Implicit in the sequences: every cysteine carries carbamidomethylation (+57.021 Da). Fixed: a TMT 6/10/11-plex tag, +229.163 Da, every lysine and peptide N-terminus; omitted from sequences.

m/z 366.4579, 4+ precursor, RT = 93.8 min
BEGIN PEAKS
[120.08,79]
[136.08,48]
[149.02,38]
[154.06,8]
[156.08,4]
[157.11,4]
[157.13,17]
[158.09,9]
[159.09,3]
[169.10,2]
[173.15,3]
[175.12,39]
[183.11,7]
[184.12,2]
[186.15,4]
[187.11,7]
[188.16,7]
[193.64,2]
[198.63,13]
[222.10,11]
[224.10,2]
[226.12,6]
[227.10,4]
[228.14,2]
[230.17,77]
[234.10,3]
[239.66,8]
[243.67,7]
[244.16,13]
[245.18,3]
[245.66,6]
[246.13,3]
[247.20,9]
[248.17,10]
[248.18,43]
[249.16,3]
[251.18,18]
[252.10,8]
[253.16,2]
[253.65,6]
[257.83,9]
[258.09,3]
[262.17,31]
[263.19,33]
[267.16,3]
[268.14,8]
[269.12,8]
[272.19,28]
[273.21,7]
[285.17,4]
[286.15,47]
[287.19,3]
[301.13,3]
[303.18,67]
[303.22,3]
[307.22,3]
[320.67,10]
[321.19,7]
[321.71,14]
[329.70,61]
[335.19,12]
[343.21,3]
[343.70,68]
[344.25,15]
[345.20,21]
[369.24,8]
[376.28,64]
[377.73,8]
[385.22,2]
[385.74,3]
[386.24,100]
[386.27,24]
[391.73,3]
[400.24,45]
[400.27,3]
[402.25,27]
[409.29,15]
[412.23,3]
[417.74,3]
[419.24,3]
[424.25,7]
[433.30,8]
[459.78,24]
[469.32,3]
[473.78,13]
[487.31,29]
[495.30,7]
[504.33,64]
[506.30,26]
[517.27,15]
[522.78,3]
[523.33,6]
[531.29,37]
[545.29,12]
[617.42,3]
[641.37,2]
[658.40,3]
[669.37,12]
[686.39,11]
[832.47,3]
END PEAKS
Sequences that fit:
1) RHYLFDVQR (confidence 0.99)
Mods: only the fixed ones; Calculated monoisotopic mass: 1461.8044 Da; Precursor error: -1.3 ppm; Share of listed intensity explained: 45%; Bond coverage: 8 of 8; Organism: Homo sapiens; Neutral mass: 1461.802 Da
Annotation: {"immonium F": 120.08, "whole tag": 230.17, "b3²⁺": 343.70, "y2": 303.18, "immonium Y": 136.08, "y2-NH3": 286.15, "b4²⁺": 400.24, "y1": 175.12, "b6²⁺": 531.29, "b2²⁺": 262.17, "y3": 402.25, "b2-NH3": 506.30, "b1": 386.27, "y4": 517.27, "b5²⁺": 473.78, "b3-NH3": 669.37, "b3-NH3²⁺": 335.19, "b3": 686.39, "y1-NH3": 158.09, "b2-NH3²⁺": 253.65, "b2": 523.33, "y2-H2O": 285.17, "y1-H2O": 157.11, "b6-NH3²⁺": 522.78, "b4-NH3²⁺": 391.73, "a3": 658.40, "b2-H2O²⁺": 253.16, "y3-NH3": 385.22, "b1²⁺": 193.64}

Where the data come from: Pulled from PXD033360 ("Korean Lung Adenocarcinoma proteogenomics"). The sample was obtained from Homo sapiens. Conditions of this sample: material: lung tissue; clinical group: never-smoker lung adenocarcinoma without EGFR or ALK alteration; extract: tryptic peptides, high-pH reversed-phase fraction, global proteome; fraction: 4. Enzyme: trypsin. Instrument: Q Exactive, HCD.